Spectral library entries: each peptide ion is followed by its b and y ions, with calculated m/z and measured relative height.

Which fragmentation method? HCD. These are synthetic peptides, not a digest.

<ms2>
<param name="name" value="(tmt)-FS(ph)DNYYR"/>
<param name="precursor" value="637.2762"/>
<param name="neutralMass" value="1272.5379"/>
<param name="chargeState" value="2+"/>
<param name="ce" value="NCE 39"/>
<moz>175.12 338.18 377.24 501.25 544.24 615.29 659.26 730.32 773.31 936.37</moz>
<RelativeIntensity>81 16 22 10 1 100 5 12 12 4</RelativeIntensity>
<ann>"y1" "y2" "b1" "y3" "b2" "y4" "b3" "y5" "b4" "b5"</ann>
</ms2>

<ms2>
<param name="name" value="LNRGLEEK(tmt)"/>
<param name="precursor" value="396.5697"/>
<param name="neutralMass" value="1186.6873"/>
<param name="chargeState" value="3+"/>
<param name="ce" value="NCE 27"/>
<moz>221.13 342.20 376.28 384.24 441.26 480.79 505.32 537.81 554.34 634.36 683.38 804.47</moz>
<RelativeIntensity>2 4 64 2 14 13 59 100 25 18 16 2</RelativeIntensity>
<ann>"b4++" "b6++" "y1" "b3" "b4" "y6++" "y2" "y7++" "b5" "y3" "b6" "y5"</ann>
</ms2>

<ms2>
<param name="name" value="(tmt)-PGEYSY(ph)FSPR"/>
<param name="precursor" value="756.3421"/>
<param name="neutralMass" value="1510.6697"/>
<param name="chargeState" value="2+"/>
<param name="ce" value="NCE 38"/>
<moz>175.12 272.17 359.20 506.27 513.29 676.35 763.38 836.33 999.40 1006.41 1153.48 1185.46 1240.51 1337.57</moz>
<RelativeIntensity>100 70 18 7 35 24 18 9 26 10 13 10 11 19</RelativeIntensity>
<ann>"y1" "y2" "y3" "y4" "b3" "b4" "b5" "y6" "y7" "b6" "b7" "y9" "b8" "b9"</ann>
</ms2>

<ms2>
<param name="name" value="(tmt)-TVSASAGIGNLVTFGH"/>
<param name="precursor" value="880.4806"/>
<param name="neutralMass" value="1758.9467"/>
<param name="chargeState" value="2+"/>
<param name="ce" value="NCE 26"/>
<moz>156.08 213.10 331.22 360.17 430.29 461.21 517.32 560.28 588.36 673.37 675.39 746.42 787.41 803.45 844.43 916.53 973.55 1087.59 1172.61 1200.68 1299.75 1330.68 1400.79 1547.86 1604.88</moz>
<RelativeIntensity>100 65 12 43 13 67 8 12 11 5 9 16 4 29 16 24 8 14 5 17 32 4 12 5 13</RelativeIntensity>
<ann>"y1" "y2" "b1" "y3" "b2" "y4" "b3" "y5" "b4" "y6" "b5" "b6" "y7" "b7" "y8" "b8" "b9" "b10" "y12" "b11" "b12" "y14" "b13" "b14" "b15"</ann>
</ms2>

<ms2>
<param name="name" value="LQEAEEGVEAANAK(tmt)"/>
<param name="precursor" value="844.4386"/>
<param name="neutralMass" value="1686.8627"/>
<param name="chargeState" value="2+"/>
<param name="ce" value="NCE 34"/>
<moz>242.15 371.19 376.28 442.23 447.31 561.36 571.27 632.39 703.43 757.34 832.47 931.54 988.56 1117.61 1246.65 1317.68 1446.73</moz>
<RelativeIntensity>52 38 48 9 30 49 6 58 61 6 100 16 66 31 17 8 9</RelativeIntensity>
<ann>"b2" "b3" "y1" "b4" "y2" "y3" "b5" "y4" "y5" "b7" "y6" "y7" "y8" "y9" "y10" "y11" "y12"</ann>
</ms2>

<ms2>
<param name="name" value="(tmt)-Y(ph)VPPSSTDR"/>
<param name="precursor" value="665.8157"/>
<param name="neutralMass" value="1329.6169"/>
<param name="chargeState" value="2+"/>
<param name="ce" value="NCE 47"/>
<moz>175.12 290.15 391.19 473.20 478.23 565.26 572.27 662.31 669.32 759.36 858.43</moz>
<RelativeIntensity>93 10 6 100 7 6 64 13 6 28 5</RelativeIntensity>
<ann>"y1" "y2" "y3" "b1" "y4" "y5" "b2" "y6" "b3" "y7" "y8"</ann>
</ms2>

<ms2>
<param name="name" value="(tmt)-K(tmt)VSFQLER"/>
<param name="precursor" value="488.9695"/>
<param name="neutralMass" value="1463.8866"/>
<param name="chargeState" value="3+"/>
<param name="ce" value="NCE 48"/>
<moz>175.12 294.22 304.16 343.75 387.27 417.25 460.80 524.83 545.30 587.43 686.50 692.37 773.53 779.40 878.47</moz>
<RelativeIntensity>100 18 8 19 68 10 17 12 5 8 2 5 3 7 7</RelativeIntensity>
<ann>"y1" "b1++" "y2" "b2++" "b3++" "y3" "b4++" "b5++" "y4" "b1" "b2" "y5" "b3" "y6" "y7"</ann>
</ms2>

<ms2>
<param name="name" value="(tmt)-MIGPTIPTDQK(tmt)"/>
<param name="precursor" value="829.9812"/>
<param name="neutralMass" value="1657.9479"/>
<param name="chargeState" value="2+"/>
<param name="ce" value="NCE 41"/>
<moz>361.21 376.28 474.29 504.33 531.32 619.36 628.37 720.41 729.42 817.46 842.50 1031.59 1128.65 1155.63 1185.67</moz>
<RelativeIntensity>100 22 36 44 27 9 3 5 23 49 5 1 2 1 2</RelativeIntensity>
<ann>"b1" "y1" "b2" "y2" "b3" "y3" "b4" "y4" "b5" "y5" "b6" "y7" "y8" "b9" "y9"</ann>
</ms2>

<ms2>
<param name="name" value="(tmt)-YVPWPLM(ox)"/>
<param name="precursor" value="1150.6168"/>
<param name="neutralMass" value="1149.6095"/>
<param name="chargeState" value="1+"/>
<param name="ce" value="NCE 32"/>
<moz>166.05 279.14 376.19 393.23 492.30 562.27 589.35 659.32 758.39 775.43 872.49 985.57</moz>
<RelativeIntensity>6 4 46 49 100 4 10 19 5 45 3 7</RelativeIntensity>
<ann>"y1" "y2" "y3" "b1" "b2" "y4" "b3" "y5" "y6" "b4" "b5" "b6"</ann>
</ms2>

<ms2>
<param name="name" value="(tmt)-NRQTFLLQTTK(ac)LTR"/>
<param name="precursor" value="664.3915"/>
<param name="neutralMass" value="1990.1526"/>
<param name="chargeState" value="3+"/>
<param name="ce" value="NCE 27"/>
<moz>175.12 250.66 276.17 314.69 330.71 344.21 365.21 381.23 389.25 438.75 445.26 495.29 501.80 551.83 559.36 615.86 660.40 666.39 716.91 761.45 801.96 858.50 889.51 909.03 989.57 1002.59 1102.66</moz>
<RelativeIntensity>52 19 17 10 4 4 14 7 15 36 7 78 6 100 19 91 42 39 15 53 19 18 43 12 9 20 5</RelativeIntensity>
<ann>"y1" "b2++" "y2" "b3++" "y5++" "b1" "b4++" "y6++" "y3" "b5++" "y7++" "b6++" "y8++" "b7++" "y4" "b8++" "y5" "b9++" "b10++" "y6" "b11++" "b12++" "y7" "b13++" "b6" "y8" "b7"</ann>
</ms2>

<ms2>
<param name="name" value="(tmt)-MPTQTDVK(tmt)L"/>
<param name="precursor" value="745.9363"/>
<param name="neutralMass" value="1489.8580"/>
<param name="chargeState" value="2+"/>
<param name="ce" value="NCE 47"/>
<moz>361.21 458.26 489.36 559.31 588.43 687.37 703.46 788.42 804.50 903.44 932.56 1002.51 1033.61 1130.66</moz>
<RelativeIntensity>100 7 43 7 35 5 9 2 8 16 2 1 2 4</RelativeIntensity>
<ann>"b1" "b2" "y2" "b3" "y3" "b4" "y4" "b5" "y5" "b6" "y6" "b7" "y7" "y8"</ann>
</ms2>

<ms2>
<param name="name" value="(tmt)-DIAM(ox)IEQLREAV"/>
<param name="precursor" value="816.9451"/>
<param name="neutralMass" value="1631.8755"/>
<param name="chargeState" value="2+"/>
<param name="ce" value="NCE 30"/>
<moz>345.20 458.28 474.27 529.32 587.35 658.37 676.35 715.41 722.89 758.41 789.44 844.45 918.48 957.54 1046.54 1175.61 1288.69</moz>
<RelativeIntensity>100 41 13 33 15 29 20 38 28 32 22 21 33 17 13 17 24</RelativeIntensity>
<ann>"b1" "b2" "y4" "b3" "y5" "b9++" "b4" "y6" "b10++" "b11++" "b5" "y7" "b6" "y8" "b7" "y10" "y11"</ann>
</ms2>